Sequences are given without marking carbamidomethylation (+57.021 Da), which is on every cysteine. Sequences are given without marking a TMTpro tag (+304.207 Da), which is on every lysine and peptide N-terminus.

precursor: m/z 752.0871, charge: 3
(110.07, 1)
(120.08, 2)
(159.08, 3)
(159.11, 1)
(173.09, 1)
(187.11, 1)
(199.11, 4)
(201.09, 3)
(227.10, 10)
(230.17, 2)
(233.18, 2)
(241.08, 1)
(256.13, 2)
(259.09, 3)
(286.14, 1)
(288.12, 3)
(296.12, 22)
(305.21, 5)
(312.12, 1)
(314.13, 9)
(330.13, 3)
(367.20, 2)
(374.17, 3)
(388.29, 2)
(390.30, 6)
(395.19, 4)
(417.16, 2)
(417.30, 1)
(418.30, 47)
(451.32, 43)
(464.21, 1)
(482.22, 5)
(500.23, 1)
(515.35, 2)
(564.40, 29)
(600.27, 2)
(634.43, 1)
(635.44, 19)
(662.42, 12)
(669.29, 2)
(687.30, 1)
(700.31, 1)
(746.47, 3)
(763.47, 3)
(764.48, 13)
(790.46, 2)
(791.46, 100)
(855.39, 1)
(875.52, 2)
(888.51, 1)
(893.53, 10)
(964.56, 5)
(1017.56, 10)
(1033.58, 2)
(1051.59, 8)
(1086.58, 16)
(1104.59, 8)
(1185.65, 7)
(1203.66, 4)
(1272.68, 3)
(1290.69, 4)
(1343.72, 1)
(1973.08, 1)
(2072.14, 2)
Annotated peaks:
451.32  y1
564.40  y2
635.44  y3
764.48  y4
893.53  y5
964.56  y6
1051.59  y7
418.30  b1
515.35  b2
662.42  b3
791.46  b4
888.51  b5
1017.56  b6
1104.59  b7
1203.66  b8
1290.69  b9
746.47  y4-H2O
875.52  y5-H2O
1033.58  y7-H2O
1086.58  b7-H2O
1185.65  b8-H2O
1272.68  b9-H2O
1343.72  b10-H2O
390.30  a1
634.43  a3
763.47  a4
159.08  SA internal
159.11  SV-CO internal
173.09  AE-CO internal
187.11  SV internal
199.11  EP-CO internal
201.09  AE internal
227.10  EP internal
241.08  EE-H2O internal
259.09  EE internal
288.12  SAE internal
296.12  PES-H2O internal
312.12  AEE-H2O internal
314.13  PES internal
330.13  AEE internal
374.17  PFE internal
417.16  SAEE internal
500.23  PESVS internal
600.27  PFEPE internal
687.30  PFEPES internal
120.08  imm F
305.21  intact tag
Assignment: IPFEPESVSAEEALK
Posterior probability: 99%
Other possibilities: none
Mods: only the fixed ones | Molecular formula: C90[13C]14H166N18[15N]4O32 | Precursor mass error: +0.2 ppm | Explained intensity: 93% | Bond coverage: 14 of 14 | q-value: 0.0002 | Protein's organism: Rattus norvegicus | Residues whose order the peaks leave open: none

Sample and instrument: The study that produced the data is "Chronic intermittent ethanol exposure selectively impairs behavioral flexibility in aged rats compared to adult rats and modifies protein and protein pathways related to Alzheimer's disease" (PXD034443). The sample comes from Rattus norvegicus. Recorded for this sample: material: hippocampus; time: aged (70 weeks old at start); tmt mix: ethanol gavage and water gavage rats; fraction: 21. The peptides result from digestion with trypsin. Source instrument: Q Exactive HF.